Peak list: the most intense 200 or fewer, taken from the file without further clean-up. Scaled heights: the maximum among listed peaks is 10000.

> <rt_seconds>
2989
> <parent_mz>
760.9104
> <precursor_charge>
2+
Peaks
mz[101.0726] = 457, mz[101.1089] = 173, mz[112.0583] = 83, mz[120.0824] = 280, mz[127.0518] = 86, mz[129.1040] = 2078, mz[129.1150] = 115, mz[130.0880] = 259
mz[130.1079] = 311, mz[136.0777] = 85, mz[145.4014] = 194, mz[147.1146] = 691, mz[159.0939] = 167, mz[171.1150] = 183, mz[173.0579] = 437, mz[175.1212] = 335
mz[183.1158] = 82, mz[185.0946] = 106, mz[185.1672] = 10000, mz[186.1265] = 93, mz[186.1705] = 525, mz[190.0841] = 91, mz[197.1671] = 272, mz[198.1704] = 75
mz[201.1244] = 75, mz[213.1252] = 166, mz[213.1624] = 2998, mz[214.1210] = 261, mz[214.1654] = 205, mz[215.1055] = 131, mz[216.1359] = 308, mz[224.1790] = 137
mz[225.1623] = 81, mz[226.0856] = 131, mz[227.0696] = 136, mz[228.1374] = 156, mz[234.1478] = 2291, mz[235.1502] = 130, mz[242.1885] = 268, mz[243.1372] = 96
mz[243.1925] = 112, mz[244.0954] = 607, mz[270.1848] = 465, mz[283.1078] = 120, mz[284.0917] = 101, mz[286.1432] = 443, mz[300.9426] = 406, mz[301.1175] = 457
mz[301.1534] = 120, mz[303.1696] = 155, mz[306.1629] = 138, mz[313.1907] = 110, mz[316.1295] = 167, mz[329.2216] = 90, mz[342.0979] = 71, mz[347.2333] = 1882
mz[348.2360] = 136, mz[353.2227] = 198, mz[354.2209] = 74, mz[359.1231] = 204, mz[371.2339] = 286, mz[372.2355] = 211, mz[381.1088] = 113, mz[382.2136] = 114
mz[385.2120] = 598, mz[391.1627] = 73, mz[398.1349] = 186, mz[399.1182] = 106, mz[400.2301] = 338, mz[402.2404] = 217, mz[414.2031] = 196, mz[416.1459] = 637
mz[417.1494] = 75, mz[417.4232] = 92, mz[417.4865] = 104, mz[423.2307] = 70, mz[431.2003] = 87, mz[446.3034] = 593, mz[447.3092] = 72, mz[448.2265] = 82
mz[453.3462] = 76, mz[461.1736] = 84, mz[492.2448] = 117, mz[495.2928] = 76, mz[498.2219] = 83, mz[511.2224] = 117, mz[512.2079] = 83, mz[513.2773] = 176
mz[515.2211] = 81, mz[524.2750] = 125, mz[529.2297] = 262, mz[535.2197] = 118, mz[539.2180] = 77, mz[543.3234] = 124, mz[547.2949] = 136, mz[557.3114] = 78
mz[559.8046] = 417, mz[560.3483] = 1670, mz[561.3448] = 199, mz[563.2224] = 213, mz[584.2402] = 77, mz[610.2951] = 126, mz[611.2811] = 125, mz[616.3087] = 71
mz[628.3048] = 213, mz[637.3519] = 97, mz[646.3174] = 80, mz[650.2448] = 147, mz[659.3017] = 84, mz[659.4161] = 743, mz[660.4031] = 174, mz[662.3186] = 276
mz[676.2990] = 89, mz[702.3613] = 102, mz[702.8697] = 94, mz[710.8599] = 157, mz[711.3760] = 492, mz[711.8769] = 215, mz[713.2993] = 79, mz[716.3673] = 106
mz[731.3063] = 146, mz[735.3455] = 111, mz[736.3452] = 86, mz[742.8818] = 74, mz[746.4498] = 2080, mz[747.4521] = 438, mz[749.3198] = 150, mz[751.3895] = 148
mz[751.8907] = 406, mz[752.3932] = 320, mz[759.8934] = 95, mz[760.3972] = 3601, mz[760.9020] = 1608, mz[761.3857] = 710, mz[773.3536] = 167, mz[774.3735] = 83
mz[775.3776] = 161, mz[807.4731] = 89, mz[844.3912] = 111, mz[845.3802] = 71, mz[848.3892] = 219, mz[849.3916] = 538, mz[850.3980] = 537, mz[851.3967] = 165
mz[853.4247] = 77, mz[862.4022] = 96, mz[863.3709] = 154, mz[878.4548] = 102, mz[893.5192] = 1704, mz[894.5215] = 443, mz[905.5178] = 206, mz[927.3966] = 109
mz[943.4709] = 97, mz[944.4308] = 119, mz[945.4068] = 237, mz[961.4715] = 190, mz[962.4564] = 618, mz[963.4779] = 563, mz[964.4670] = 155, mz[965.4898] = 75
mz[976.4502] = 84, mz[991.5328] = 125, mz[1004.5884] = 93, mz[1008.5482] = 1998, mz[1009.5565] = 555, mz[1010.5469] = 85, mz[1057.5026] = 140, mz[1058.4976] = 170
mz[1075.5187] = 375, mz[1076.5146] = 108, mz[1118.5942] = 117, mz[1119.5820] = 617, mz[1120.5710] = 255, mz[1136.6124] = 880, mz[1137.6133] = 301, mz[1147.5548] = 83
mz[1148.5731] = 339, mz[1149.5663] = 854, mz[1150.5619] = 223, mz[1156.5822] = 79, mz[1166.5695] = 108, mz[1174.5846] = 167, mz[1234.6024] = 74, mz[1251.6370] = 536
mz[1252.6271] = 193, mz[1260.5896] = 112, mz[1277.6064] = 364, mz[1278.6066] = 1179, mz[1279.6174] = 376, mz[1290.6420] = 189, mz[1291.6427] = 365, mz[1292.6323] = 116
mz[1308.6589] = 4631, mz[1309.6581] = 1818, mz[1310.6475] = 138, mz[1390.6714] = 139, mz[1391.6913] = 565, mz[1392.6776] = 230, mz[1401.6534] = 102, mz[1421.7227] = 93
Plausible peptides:
#1 VIGDQDFSVNVISK (confidence 0.99)
Molecular formula: C67H109N17O23 | Theoretical neutral mass: 1519.7882 Da | Precursor mass error: +11.8 ppm | Intensity explained: 66% | Bond coverage: 13 of 13
Peak assignments:
147.11  y1 +K
234.15  y2 +S
347.23  y3 +I
446.30  y4 +V
560.35  y5 +N
659.42  y6 +V
746.45  y7 +S
893.52  y8 +F
1008.55  y9 +D
1136.61  y10 +Q
1251.64  y11 +D
1308.66  y12 +G
711.38  y13²⁺ +I
213.16  b2 +VI
270.18  b3 +G
385.21  b4 +D
513.28  b5 +Q
628.30  b6 +D
775.38  b7 +F
862.40  b8 +S
961.47  b9 +V
1075.52  b10 +N
1174.58  b11 +V
129.10  y1-H2O
130.09  y1-NH3
216.14  y2-H2O
329.22  y3-H2O
543.32  y5-NH3
1118.59  y10-H2O
1119.58  y10-NH3
559.80  y10-H2O²⁺
1234.60  y11-NH3
1290.64  y12-H2O
1291.64  y12-NH3
646.32  y12-NH3²⁺
610.30  b6-H2O
844.39  b8-H2O
845.38  b8-NH3
943.47  b9-H2O
1057.50  b10-H2O
1058.50  b10-NH3
1156.58  b11-H2O
185.17  a2
242.19  a3
171.12  internal IG
173.06  internal GD
183.12  internal IS-H2O
186.13  internal VN-CO
201.12  internal IS
214.12  internal VN
244.10  internal DQ
286.14  internal IGD
301.12  internal GDQ
301.15  internal SVN
313.19  internal VNV
359.12  internal DQD
414.20  internal IGDQ
416.15  internal GDQD
448.23  internal FSVN
101.07  imm(Q)
101.11  imm(K)
120.08  imm(F)
130.11  y1-H2O isotope
186.17  a2 isotope
214.17  b2 isotope
235.15  y2 isotope
243.19  a3 isotope
348.24  y3 isotope
417.15  internal GDQD isotope
447.31  y4 isotope
711.88  y13²⁺ isotope
747.45  y7 isotope
894.52  y8 isotope
1009.56  y9 isotope
1076.51  b10 isotope
1137.61  y10 isotope
1309.66  y12 isotope
Likely interfering peptide: KLEWINNQWMR [z=2] - y1 175.12, y2 306.16, b3 371.23, y3 492.24, b4 557.31, y6 848.39, y8 1147.55

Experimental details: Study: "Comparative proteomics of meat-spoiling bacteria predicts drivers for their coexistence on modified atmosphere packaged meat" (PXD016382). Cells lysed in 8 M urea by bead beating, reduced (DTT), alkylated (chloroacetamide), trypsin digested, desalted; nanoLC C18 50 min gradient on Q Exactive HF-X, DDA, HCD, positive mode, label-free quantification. Conditions of this sample: material: bacterial cells; medium: meat simulation medium; time: exponential growth phase. The peptides come from proteins digested with trypsin. Acquired on Q Exactive HF-X with HCD.